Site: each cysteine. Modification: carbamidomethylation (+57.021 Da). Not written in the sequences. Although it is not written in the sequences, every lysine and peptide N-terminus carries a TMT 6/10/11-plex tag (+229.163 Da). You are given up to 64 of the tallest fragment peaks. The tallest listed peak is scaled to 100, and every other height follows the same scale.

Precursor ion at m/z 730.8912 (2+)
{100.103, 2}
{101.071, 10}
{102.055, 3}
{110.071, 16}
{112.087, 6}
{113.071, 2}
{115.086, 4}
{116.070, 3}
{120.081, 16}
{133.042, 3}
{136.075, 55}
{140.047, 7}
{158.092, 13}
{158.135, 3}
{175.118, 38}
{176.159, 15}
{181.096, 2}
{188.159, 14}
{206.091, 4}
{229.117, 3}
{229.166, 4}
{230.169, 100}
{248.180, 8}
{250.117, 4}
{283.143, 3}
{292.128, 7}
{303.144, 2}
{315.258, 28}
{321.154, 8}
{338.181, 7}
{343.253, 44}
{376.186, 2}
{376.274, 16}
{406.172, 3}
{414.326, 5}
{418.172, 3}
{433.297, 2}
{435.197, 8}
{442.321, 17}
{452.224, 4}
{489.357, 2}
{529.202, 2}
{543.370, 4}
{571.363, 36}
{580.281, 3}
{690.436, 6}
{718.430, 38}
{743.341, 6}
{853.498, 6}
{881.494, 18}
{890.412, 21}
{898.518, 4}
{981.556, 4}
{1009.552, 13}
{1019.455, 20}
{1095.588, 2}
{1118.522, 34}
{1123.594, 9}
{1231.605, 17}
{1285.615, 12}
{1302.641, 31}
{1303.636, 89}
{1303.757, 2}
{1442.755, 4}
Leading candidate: LVEFYQNYR
How sure: 0.99
Runners-up: n/a
Modifications: only the fixed ones
Error: +1.1 ppm
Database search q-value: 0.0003
Species: Nematostella vectensis
Observed mass: 1459.768 Da
Order taken from the database: none
Ion assignments:
101.07,Q immonium
102.06,E immonium
112.09,R-NH3 immonium
120.08,F immonium
136.08,Y immonium
158.09,y1-NH3
175.12,y1
229.12,internal VE
230.17,intact tag
292.13,internal YQ
315.26,a1
321.15,y2-NH3
338.18,y2
343.25,b1
376.19,internal VEF
406.17,internal YQN
414.33,a2
435.20,y3-NH3
442.32,b2
452.22,y3
543.37,a3
571.36,b3
580.28,y4
690.44,a4
718.43,b4
743.34,y5
853.50,a5
881.49,b5
890.41,y6
981.56,a6
1009.55,b6
1019.46,y7
1118.52,y8
1123.59,b7

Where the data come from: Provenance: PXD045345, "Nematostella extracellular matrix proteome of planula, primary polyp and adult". This one is from Nematostella vectensis. Experimental condition: material: decellularized mesoglea (extracellular matrix). Digestion: trypsin. Analysis was carried out on Q Exactive.